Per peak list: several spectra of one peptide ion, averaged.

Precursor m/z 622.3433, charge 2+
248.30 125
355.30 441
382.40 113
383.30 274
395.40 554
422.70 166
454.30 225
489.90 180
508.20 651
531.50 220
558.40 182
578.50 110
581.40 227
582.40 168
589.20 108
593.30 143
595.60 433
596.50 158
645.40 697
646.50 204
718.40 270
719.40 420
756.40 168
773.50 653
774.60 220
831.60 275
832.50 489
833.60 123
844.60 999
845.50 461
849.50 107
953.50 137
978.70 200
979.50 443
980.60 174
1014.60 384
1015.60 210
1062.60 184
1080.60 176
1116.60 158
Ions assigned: 248.30 -> y2 +TK, 395.40 -> y3 +F, 645.40 -> y5 +HI, 773.50 -> y6 +Q, 844.60 -> y7 +A, 422.70 -> y7^2+, 1014.60 -> y9 +GI, 558.40 -> y10^2+ +T, 849.50 -> b8, 756.40 -> y6-17, 382.40 -> b4-18, 383.30 -> b4-17, 454.30 -> b5-17, 581.40 -> b6-18, 718.40 -> b7-18, 719.40 -> b7-17, 831.60 -> b8-18, 832.50 -> b8-17, 978.70 -> b9-18, 979.50 -> b9-17, 1080.60 -> b10-17, 508.20 -> y4 or y9^2+, 646.50 -> y5 iso1, 774.60 -> y6 iso1, 833.60 -> b8-17 iso1, 845.50 -> y7 iso1, 980.60 -> b9-17 iso1, 1015.60 -> y9 iso1
Putative IDs: {"QTGIAQHIFTK": 0.99}
Modifications: none; Share of listed intensity explained: 79%; From protein: Probable methionine--tRNA ligase, cytoplasmic (rar1, Q9UUF2); Species: Schizosaccharomyces pombe

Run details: Species sampled: Schizosaccharomyces pombe. These are CID spectra. Expect fragment mass errors of up to 0.5 m/z.